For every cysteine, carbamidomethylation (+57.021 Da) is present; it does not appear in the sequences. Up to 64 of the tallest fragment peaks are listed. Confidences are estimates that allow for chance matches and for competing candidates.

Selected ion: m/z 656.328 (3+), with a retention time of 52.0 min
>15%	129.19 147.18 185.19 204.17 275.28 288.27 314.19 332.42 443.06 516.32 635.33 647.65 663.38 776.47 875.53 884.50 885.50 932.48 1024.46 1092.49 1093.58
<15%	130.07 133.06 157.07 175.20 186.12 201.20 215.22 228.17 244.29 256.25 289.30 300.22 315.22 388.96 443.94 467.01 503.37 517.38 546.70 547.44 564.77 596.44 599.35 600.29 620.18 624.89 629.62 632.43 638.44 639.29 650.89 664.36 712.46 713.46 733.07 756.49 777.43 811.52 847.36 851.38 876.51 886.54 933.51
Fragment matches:
a5	635.33
b5^2	332.42
b5	663.38
a1 or y1-H2O	129.19
b6	776.47
y10 or b9	1092.49
y2	204.17
b4	516.32
y3	275.28
y8 or b7	875.53
y9	932.48
y1	147.18
b6^2	388.96
b2	256.25
b5 iso1	664.36
y10^2 or b9^2	546.70
b6 iso1	777.43
b12^2	733.07
b4 iso1	517.38
y5	503.37
y9 iso1	933.51
y6	632.43
y11^2	596.44
a2	228.17
y9^2	467.01
Proposed sequence: RVPYM(ox)LVCGDKEVEAGK - 99%
Formula: C84H139N23O27S2
Backbone bonds with an ion: 10 of 16
Neutral mass: 1965.962 Da

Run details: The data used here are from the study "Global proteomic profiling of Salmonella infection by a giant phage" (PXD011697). The sample: organism: Salmonella enterica serovar Typhimurium; material: cells; medium: M9CA medium with glucose. The digest was prepared with trypsin. Data were collected on Orbitrap Fusion Lumos. The fragment scans are low resolution (about ±0.5 m/z).